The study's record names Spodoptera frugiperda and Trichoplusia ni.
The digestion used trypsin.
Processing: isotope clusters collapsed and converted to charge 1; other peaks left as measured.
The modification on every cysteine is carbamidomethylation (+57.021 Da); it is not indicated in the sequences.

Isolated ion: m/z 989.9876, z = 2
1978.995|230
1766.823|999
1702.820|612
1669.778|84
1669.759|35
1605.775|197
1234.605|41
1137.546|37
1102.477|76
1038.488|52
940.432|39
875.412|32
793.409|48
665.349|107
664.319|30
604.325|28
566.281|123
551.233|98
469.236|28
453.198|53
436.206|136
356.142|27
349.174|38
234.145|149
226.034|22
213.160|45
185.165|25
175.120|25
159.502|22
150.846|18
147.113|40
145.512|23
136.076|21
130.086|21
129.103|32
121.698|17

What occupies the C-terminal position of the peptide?
K (lysine).

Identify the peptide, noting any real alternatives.
- VLPPEELVQM(ox)YIDSDSK: 99%

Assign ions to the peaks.
y1 147.113, y2 234.145, y3 349.174, y4 436.206, y5 551.233, y6 664.319, y9 1102.477, y14 1669.759, y15 1766.823, b2 213.160, b6 665.349, y1-H2O 129.103, y1-NH3 130.086, y10-CH4SO 1137.546, y14-CH4SO 1605.775, y15-CH4SO 1702.820, a2 185.165, PPEE internal 453.198, PPEEL internal 566.281, imm. Y 136.076

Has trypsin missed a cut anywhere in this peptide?
Zero missed sites.